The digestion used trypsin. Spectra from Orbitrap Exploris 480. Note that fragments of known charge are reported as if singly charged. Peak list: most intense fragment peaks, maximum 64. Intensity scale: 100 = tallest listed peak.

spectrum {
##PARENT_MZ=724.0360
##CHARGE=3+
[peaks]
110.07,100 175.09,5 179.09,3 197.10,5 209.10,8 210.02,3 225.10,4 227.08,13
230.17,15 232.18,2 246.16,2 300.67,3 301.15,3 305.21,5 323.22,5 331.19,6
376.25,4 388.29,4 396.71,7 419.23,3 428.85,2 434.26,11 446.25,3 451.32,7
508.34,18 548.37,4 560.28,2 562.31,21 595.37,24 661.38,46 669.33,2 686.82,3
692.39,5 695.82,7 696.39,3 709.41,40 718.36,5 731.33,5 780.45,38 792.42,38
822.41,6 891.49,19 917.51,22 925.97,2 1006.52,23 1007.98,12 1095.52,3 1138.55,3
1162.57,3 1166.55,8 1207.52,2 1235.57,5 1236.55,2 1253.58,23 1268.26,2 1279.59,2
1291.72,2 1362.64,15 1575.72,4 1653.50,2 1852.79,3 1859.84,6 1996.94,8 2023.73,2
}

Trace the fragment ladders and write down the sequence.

A neutral mass of 2169.086 Da follows from the precursor at m/z 724.0360 with charge 3+.

The y-ion series, read from the C-terminus, with a start of 19.018 (water plus a proton):
y1 451.32: +432.30 = K(+304.21)
y2 508.34: +57.02 = G
y3 595.37: +87.03 = S
y4 709.41: +114.04 = N
y5 780.45: +71.04 = A
y6 917.51: +137.06 = H
y? 1279.59: +362.08 = a gap, not read here
From the last y ion to the whole peptide (MH+): 890.50 = a gap, not read here

b series | from N-terminus | start H+ (1.007):
b1 434.26: +433.25 = E with the terminal +304.21
b2 562.31: +128.05 = Q
b3 661.38: +99.07 = V
b4 792.42: +131.04 = M
b5 891.49: +99.07 = V
b6 1006.52: +115.03 = D
b7 1166.55: +160.03 = C(+57.02)
b8 1253.58: +87.03 = S
b? 1575.72: +322.14 = a gap, not read here
Delta (MH+ - H2O - last b): 576.36 = a gap, not read here

Peptide: [+304.2071]-EQVMVDC[+57.0215]SHANSGK[+304.2071] | calculated mass: 2169.080 Da.

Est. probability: 99%
Assignments: 110.07 = Imm-H; 197.10 = internal-SH-CO; 209.10 = internal-HA; 225.10 = internal-SH; 305.21 = cleaved tag; 434.26 = b1; 451.32 = y1; 508.34 = y2; 562.31 = b2; 595.37 = y3; 661.38 = b3; 686.82 = b9-H2O 2+; 692.39 = y4-NH3; 695.82 = b9 2+; 709.41 = y4; 780.45 = y5; 792.42 = b4; 891.49 = b5; 917.51 = y6; 1006.52 = b6; 1138.55 = a7; 1166.55 = b7; 1235.57 = b8-H2O; 1236.55 = b8-NH3; 1253.58 = b8; 1279.59 = y9; 1575.72 = b11